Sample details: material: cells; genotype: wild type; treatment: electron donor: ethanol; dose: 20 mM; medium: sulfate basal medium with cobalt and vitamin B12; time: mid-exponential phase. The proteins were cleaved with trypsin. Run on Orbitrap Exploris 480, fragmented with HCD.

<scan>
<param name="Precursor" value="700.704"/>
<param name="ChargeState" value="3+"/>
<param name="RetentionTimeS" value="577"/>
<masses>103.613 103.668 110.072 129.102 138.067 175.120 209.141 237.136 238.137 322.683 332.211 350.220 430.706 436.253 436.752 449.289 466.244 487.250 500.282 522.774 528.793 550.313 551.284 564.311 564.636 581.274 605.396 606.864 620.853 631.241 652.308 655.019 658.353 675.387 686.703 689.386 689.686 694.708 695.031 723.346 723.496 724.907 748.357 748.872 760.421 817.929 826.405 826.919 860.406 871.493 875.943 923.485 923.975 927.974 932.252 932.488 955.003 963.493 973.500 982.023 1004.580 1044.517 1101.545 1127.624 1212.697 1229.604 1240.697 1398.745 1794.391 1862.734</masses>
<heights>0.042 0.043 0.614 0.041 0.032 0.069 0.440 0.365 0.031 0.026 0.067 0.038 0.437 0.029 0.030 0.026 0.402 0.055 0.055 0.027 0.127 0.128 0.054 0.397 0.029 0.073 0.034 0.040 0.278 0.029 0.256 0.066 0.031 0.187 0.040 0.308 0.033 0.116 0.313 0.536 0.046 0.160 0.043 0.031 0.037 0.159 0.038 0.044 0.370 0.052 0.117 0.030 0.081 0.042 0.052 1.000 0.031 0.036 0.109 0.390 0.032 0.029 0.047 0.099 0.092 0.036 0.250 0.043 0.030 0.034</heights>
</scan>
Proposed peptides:
  HVLVRHEQGAIHAADGYAR | 99%
Mods: none | Molecular formula: C91H142N32O26 | Theoretical neutral mass: 2099.0773 Da | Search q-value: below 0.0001 | Protein match: Acetolactate synthase (ilvB, A0A4P6HKF5) | Neutral mass: 2099.090 Da | Residues whose order the peaks leave open: H6-E7, G16-Y17
Fragment ions: [(175.120, "y1 +R"), (466.244, "y4 +GYA"), (581.274, "y5 +D"), (652.308, "y6 +A"), (723.346, "y7 +A"), (860.406, "y8 +H"), (430.706, "y8²⁺"), (973.500, "y9 +I"), (487.250, "y9²⁺"), (1044.517, "y10 +A"), (522.774, "y10²⁺"), (1101.545, "y11 +G"), (551.284, "y11²⁺"), (1229.604, "y12 +Q"), (748.357, "y14²⁺ +HE"), (826.405, "y15²⁺ +R"), (875.943, "y16²⁺ +V"), (932.488, "y17²⁺ +L"), (982.023, "y18²⁺ +V"), (655.019, "y18³⁺"), (237.136, "b2 +HV"), (350.220, "b3 +L"), (449.289, "b4 +V"), (605.396, "b5 +R"), (871.493, "b7 +HE"), (436.253, "b7²⁺"), (500.282, "b8²⁺ +Q"), (528.793, "b9²⁺ +G"), (1127.624, "b10 +A"), (564.311, "b10²⁺"), (1240.697, "b11 +I"), (620.853, "b11²⁺"), (689.386, "b12²⁺ +H"), (724.907, "b13²⁺ +A"), (760.421, "b14²⁺ +A"), (817.929, "b15²⁺ +D"), (927.974, "b17²⁺ +GY"), (963.493, "b18²⁺ +A"), (923.485, "y17-H2O²⁺"), (923.975, "y17-NH3²⁺"), (332.211, "b3-H2O"), (209.141, "a2"), (1212.697, "a11"), (694.708, "precursor-H2O³⁺"), (695.031, "precursor-NH3³⁺"), (110.072, "H immonium"), (436.752, "b7²⁺ iso1")]